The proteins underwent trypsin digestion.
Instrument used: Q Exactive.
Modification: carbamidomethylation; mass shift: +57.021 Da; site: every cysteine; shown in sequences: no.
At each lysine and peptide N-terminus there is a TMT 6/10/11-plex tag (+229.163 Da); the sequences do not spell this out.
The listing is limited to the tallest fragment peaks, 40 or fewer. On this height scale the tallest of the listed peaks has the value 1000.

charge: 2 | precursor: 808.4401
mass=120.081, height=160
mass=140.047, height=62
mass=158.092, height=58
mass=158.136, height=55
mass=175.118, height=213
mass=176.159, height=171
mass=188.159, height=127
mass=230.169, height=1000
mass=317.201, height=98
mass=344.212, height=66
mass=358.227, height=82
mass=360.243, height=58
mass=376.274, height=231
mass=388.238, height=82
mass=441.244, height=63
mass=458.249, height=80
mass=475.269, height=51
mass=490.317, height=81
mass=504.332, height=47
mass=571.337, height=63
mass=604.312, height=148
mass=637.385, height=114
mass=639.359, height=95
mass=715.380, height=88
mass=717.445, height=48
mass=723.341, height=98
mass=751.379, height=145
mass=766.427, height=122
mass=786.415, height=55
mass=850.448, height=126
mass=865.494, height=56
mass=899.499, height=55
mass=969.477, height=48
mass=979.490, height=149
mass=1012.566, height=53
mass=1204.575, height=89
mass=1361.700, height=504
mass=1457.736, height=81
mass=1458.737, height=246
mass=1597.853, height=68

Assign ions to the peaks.
120.081,Imm-F
230.169,tag ion
317.201,b1
360.243,a2
376.274,y1
388.238,b2
475.269,b3
490.317,y2
604.312,b4
637.385,y3
751.379,b5
766.427,y4
850.448,b6
865.494,y5
979.490,b7
1012.566,y6

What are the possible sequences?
{"SASEFVEFNK": 0.99}

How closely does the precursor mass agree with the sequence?
That is an error of -0.2 ppm, since the calculated m/z is 808.4402.